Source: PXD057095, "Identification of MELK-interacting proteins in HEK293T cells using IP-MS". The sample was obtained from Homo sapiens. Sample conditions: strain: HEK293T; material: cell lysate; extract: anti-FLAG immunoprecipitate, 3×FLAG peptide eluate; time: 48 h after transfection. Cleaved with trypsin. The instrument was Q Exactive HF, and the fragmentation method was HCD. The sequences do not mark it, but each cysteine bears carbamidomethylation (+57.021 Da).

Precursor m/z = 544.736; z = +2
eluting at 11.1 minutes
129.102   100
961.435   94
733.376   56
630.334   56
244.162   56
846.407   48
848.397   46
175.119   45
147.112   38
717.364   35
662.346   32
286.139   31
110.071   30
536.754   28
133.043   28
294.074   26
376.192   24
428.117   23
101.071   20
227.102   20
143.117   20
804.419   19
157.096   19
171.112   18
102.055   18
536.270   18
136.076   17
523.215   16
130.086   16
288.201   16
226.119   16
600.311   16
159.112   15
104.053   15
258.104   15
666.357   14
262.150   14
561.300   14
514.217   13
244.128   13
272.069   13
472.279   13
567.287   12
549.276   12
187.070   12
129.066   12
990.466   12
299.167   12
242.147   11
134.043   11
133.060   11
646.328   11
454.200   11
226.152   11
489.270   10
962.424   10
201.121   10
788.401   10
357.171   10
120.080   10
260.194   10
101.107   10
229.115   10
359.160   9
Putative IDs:
1. ASAHSIVECD (prob. 80%)
Precursor neutral mass: 1087.457 Da
Fragment matches: 134.043 y1; 294.074 y2; 454.200 b5; 567.287 b6; 666.357 b7; 549.276 b6-H2O; 102.055 immonium E; 110.071 immonium H; 133.043 immonium C(cam)